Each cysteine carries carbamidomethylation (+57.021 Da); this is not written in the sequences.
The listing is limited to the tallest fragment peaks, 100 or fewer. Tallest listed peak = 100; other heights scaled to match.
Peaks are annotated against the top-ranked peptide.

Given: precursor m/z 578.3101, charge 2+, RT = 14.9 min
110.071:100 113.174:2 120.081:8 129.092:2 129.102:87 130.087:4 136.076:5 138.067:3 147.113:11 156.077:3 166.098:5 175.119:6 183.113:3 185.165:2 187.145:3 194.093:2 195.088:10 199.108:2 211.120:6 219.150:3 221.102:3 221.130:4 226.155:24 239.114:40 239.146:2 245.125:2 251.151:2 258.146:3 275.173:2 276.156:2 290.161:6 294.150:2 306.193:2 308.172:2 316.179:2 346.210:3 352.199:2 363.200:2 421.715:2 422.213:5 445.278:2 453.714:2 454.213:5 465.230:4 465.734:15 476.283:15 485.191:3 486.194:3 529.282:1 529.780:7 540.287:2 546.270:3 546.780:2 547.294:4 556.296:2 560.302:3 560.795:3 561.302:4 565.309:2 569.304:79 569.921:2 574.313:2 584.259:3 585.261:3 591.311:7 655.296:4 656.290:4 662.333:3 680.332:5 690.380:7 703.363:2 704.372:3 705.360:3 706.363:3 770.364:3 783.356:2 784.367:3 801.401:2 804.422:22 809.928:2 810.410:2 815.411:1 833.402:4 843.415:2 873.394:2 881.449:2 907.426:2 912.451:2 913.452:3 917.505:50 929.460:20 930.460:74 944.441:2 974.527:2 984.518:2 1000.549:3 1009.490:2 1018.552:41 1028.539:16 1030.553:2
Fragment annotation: y1 +R 175.119 | y3 +TS 363.200 | y4 +I 476.283 | y5 +D 591.311 | y6 +V 690.380 | y7 +N 804.422 | y8 +L 917.505 | y9 +T 1018.552 | b2 +HT 239.114 | b3 +L 352.199 | b5 +NV 565.309 | b6 +D 680.332 | y2-NH3 245.125 | y9-H2O 1000.549 | b2-H2O 221.102 | b5-H2O 547.294 | a2 211.120 | prec-H2O^2+ 569.304 | immonium H 110.071
Best candidate: HTLNVDITSR [near certain, 99%]
Modified residues: none; Formula: C48H82N16O17; Monoisotopic mass: 1154.6044 Da; Precursor error: +1.1 ppm; Explained intensity: 47%; Backbone bonds with an ion: 8 of 9; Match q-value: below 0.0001; Observed mass: 1154.606 Da; Order not fixed by the main ion series: T8-S9

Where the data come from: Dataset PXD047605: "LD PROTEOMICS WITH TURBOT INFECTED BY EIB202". The origin of the sample is Scophthalmus maximus. Recorded for this sample: material: liver lipid droplets; time: 48 hours post-injection; treatment: PBS injection (control). Proteins were proteolysed with trypsin. Instrument and fragmentation method: Q Exactive HF, HCD.